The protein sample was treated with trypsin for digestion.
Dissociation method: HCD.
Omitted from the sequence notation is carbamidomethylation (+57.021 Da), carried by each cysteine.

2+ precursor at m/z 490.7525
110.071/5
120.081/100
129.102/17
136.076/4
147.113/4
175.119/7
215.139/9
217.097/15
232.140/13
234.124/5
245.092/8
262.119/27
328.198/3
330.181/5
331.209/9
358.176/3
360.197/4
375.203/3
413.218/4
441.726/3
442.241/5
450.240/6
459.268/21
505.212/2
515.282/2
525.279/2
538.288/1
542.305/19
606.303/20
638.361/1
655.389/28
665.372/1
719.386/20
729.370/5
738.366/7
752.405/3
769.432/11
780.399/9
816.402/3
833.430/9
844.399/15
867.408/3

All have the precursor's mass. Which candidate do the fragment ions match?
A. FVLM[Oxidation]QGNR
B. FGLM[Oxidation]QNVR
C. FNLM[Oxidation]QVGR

Pick C, FNLM[Oxidation]QVGR. Count the b and y ions that match: 2 for A, 2 for B and 10 for C.

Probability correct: 99%
Fragment annotation: y1 = 175.119, y2 = 232.140, y3 = 331.209, y4 = 459.268, y5 = 606.303, y6 = 719.386, y6++ = 360.197, y7 = 833.430, b2 = 262.119, b3 = 375.203, y4-NH3 = 442.241, y5-CH4SO = 542.305, y6-CH4SO = 655.389, y6-CH4SO++ = 328.198, y7-CH4SO = 769.432, y7-NH3 = 816.402, b2-NH3 = 245.092, b3-NH3 = 358.176, b4-NH3 = 505.212, a2 = 234.124, Imm-F = 120.081